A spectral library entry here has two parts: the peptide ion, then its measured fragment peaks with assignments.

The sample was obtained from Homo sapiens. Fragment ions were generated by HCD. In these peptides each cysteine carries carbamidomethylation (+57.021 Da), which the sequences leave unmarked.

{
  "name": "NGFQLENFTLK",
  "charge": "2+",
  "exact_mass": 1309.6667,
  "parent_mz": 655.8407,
  "data": [[144.077,117,"a2+"],[147.113,194,"y1+"],[165.102,33],[172.071,431,"b2+"],[175.119,45],[177.102,226,"int GF-CO"],[183.149,38],[197.129,41],[205.097,111,"int GF"],[218.059,32],[227.048,33],[228.097,42],[235.107,86],[244.093,29,"int EN"],[244.165,103],[259.107,29],[260.103,99],[260.196,161,"y2+"],[262.085,132],[262.114,32],[263.103,32],[272.171,146],[274.117,224],[276.133,167,"int FQ"],[295.656,32],[301.129,46,"b3-H2O+"],[302.112,233,"b3-NH3+"],[319.106,59],[319.140,684,"b3+"],[320.120,40],[333.154,83,"int GFQ"],[336.168,43],[341.090,132],[342.178,30],[343.141,39],[344.195,38],[345.154,39],[359.101,177],[361.244,151,"y3+"],[363.190,28],[372.191,29],[380.167,40],[385.254,37],[429.186,76,"b4-H2O+"],[430.172,96,"b4-NH3+"],[447.201,47,"b4+"],[487.768,119,"y8-H2O++"],[493.253,120],[500.283,33],[508.311,122,"y4+"],[522.166,48],[560.276,43,"b5+"],[560.628,145],[567.790,43],[569.306,202],[587.279,84],[597.285,114],[605.297,32],[615.277,87],[616.291,31],[622.355,305,"y5+"],[641.331,35],[641.828,37],[646.338,34],[647.326,42,"precursor-NH3++"],[663.301,130],[680.324,32],[682.387,240],[698.842,45],[699.330,29],[703.383,143],[716.348,30],[733.387,83,"y6-H2O+"],[734.379,46],[751.397,712,"y6+"],[775.411,36],[793.405,183],[801.391,39],[802.456,181],[821.415,28],[845.451,48],[846.456,117],[864.481,999,"y7+"],[874.466,40],[893.468,33],[906.488,86],[915.537,31],[921.467,131],[957.507,31],[958.505,32],[974.538,145],[975.515,554,"y8-NH3+"],[992.539,663,"y8+"],[1071.009,29],[1077.544,43],[1134.578,200],[1139.611,103,"y9+"],[1196.648,33],[1206.608,191],[1281.648,38]]
}
Confidence in the match: firm, 99%